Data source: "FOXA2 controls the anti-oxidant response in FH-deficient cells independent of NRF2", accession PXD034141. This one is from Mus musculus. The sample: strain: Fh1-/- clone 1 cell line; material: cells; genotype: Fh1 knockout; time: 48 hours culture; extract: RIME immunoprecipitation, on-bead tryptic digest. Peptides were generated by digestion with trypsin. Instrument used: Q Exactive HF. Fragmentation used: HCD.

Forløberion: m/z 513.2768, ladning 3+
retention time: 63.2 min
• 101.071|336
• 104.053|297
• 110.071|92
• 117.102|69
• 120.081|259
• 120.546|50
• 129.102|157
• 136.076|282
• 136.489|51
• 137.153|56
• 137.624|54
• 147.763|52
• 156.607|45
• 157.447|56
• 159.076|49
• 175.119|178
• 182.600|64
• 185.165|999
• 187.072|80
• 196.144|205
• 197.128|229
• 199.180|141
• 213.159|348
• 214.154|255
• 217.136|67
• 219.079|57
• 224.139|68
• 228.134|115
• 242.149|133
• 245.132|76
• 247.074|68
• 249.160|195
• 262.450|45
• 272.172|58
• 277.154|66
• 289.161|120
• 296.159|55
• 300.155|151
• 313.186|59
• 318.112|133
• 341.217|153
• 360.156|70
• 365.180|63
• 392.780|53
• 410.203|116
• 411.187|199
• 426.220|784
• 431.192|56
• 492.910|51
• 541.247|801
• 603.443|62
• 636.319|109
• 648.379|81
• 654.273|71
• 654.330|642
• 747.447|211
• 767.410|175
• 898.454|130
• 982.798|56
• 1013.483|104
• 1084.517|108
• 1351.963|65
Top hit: LVQLADMLLN[Deamidated]HNR (confidence 0.99)
Molecular formula: C66H112N20O20S; Calculated mass: 1536.8082 Da; Share of listed intensity explained: 66%; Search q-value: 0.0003; Species: Mus musculus; Precursor neutral mass: 1536.809 Da; Order not fixed by the main ion series: L1-V2
Annotation: 101.07: Imm-Q | 104.05: Imm-M | 110.07: Imm-H | 159.08: int. AD-CO | 175.12: y1 | 185.17: a2 | 187.07: int. AD | 213.16: b2 | 214.15: int. QL-CO | 217.14: int. ML-CO | 219.08: int. DM-CO | 228.13: int. VQ | 242.15: int. QL | 245.13: int. ML | 247.07: int. DM | 289.16: y2 | 300.16: int. LAD | 313.19: int. QLA | 318.11: int. ADM | 341.22: b3 | 360.16: int. DML | 426.22: y3 | 431.19: int. LADM | 541.25: y4 | 654.33: y5 | 767.41: y6 | 898.45: y7 | 1013.48: y8 | 1084.52: y9